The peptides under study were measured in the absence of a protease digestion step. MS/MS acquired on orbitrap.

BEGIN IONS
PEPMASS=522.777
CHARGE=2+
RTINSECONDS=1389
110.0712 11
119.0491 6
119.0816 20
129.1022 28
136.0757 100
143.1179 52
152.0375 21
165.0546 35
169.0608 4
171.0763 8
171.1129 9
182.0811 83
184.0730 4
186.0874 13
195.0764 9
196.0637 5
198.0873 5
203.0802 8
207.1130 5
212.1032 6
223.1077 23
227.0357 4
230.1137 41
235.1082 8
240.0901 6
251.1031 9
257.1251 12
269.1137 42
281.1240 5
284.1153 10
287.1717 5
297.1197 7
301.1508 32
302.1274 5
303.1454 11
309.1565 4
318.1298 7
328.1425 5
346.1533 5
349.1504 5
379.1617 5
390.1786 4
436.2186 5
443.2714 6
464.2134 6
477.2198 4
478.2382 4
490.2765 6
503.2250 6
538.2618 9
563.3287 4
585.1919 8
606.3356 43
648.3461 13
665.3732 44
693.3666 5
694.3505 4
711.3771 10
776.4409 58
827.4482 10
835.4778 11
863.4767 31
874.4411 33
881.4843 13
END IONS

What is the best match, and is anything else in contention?
GLYRTGKSY
How sure: secure
Not ruled out: none close

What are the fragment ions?
- imm(Y), 136.0757
- y1, 182.0811
- b7, 776.4409
- a2, 143.1179
- y2, 269.1137
- y7, 874.4411
- b8, 863.4767
- b6, 648.3461
- a8, 835.4778
- y6, 711.3771
- b2, 171.1129
- y2-18, 251.1031
- internal RTGK, 443.2714
- b4, 490.2765
- y6-18, 693.3666
- internal TGK, 287.1717
- y4-18, 436.2186
- y6-17, 694.3505
- internal YRTG, 478.2382

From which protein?
Guanylate-binding protein 7 (GBP7, Q8N8V2), residues 45 to 53; it is shared, with other genes numbering 6.

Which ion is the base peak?
The annotation at m/z 136.0757 is imm(Y), which stands for the immonium ion of tyrosine.

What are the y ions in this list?
y1, y2, y6 and y7.

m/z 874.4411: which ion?
m/z 874.4411 is assigned as y7, that is, the last 7 residues (YRTGKSY), charge 1+.